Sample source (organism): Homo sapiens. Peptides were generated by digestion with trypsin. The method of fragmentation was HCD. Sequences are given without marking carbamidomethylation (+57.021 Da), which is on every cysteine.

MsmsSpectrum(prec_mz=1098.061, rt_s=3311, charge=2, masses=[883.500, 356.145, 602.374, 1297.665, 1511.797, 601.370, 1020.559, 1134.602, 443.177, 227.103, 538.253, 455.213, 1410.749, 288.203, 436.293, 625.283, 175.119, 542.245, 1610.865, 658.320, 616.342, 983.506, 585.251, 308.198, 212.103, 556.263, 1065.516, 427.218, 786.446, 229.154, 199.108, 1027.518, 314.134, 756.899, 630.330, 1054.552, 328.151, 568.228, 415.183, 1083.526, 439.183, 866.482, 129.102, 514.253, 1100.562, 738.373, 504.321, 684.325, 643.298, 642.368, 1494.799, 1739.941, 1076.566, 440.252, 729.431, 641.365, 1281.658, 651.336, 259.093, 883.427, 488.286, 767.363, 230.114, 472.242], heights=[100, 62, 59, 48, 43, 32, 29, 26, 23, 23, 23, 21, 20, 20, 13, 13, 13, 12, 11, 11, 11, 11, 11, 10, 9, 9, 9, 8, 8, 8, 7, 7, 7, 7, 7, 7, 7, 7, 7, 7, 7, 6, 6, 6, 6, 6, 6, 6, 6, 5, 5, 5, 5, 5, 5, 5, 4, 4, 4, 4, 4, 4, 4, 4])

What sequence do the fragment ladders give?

Neutral precursor mass: 2194.107 Da, from m/z 1098.061 at charge 2+.

Reading the y ions from the C-terminus, with water plus a proton (19.018) as the start:
y1 175.119: +156.101 = R
y2 288.203: +113.084 = L/I
y4 488.286: +200.083 = a gap that could be A + E
y5 616.342: +128.056 = Q
y6 729.431: +113.089 = L/I
y7 786.446: +57.015 = G
y8 883.500: +97.054 = P
y9 1020.559: +137.059 = H
y10 1134.602: +114.043 = N
y11 1297.665: +163.063 = Y
y12 1410.749: +113.084 = L/I
y13 1511.797: +101.048 = T
y14 1610.865: +99.068 = V
Mass difference, last y ion to MH+: 584.25 = unidentified residues

b series, N-terminal residue first, counted from a proton (1.007):
b2 230.114: +229.107 = a gap that could be Q + T
b? 585.251: +355.137 = unidentified residues
b? 684.325: +99.074 = V

Reading, N- to C-terminus: (229.107 Da)(355.137 Da)VTLYNHPGLQ(200.083 Da)LR (unresolved stretches are given as masses). L is written for L/I.

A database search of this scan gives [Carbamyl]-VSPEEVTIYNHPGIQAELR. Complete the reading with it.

Gap 229.107 -> [Carbamyl]-VS (229.106)
Gap 355.137 -> PEE (355.138)
Gap 200.083 -> AE (200.080)
Calculated mass 2194.102 Da; observed 2194.107 Da.

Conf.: confident, 99%
Peak assignments:
mz,ion
175.119,y1
288.203,y2
488.286,y4
616.342,y5
729.431,y6
786.446,y7
883.500,y8
1020.559,y9
1134.602,y10
1297.665,y11
1410.749,y12
1511.797,y13
1610.865,y14
983.506,y17²⁺
230.114,b2
585.251,b5
684.325,b6
212.103,b2-H2O
767.363,b7-H2O
199.108,internal-PE-CO
227.103,internal-PE
259.093,internal-EE
314.134,internal-SPE
356.145,internal-PEE
443.177,internal-SPEE
455.213,internal-PEEV
556.263,internal-PEEVT